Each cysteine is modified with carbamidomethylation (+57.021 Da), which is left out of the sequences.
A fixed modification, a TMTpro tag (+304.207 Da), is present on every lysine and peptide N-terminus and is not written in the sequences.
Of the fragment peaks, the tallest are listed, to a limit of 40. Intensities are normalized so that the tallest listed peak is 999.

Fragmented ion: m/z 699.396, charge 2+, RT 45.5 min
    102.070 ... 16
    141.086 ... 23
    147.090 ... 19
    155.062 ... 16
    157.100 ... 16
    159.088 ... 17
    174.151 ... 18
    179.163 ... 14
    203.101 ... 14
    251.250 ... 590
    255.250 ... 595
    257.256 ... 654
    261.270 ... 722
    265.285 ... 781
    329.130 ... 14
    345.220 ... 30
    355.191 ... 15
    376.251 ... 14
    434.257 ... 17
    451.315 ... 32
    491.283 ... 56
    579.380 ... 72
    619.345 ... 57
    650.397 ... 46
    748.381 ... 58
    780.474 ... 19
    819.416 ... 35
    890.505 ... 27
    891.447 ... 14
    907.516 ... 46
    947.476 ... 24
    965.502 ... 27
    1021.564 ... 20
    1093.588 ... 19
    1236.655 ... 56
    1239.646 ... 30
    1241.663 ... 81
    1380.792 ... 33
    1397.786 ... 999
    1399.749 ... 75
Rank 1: ADQEAGAK [0.90]
Mods: only the fixed ones | Theoretical neutral mass: 1396.7807 Da | Matched intensity: 26% | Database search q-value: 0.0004 | Order not fixed by the main ion series: G6-A7
Fragment annotation: 451.315 y1+ | 579.380 y3+ | 907.516 y6+ | 376.251 b1+ | 491.283 b2+ | 619.345 b3+ | 748.381 b4+ | 819.416 b5+ | 947.476 b7+ | 1397.786 prec+

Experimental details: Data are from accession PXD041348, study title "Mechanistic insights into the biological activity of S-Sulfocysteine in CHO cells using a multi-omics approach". The sample analysed here came from Cricetulus griseus. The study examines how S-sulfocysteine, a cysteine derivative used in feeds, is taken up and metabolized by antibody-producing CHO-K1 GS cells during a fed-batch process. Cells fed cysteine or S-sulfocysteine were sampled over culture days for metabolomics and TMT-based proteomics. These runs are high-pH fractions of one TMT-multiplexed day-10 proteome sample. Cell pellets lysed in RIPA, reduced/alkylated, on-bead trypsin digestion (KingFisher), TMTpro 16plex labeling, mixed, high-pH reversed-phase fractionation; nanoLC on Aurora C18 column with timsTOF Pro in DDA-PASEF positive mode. The sample: run type: fraction series; strain: CHO-K1 GS; material: cells; extract: tryptic peptides, high pH reversed-phase fraction; fraction: fraction 1. The proteins underwent trypsin digestion. Instrument for these spectra: timsTOF Pro.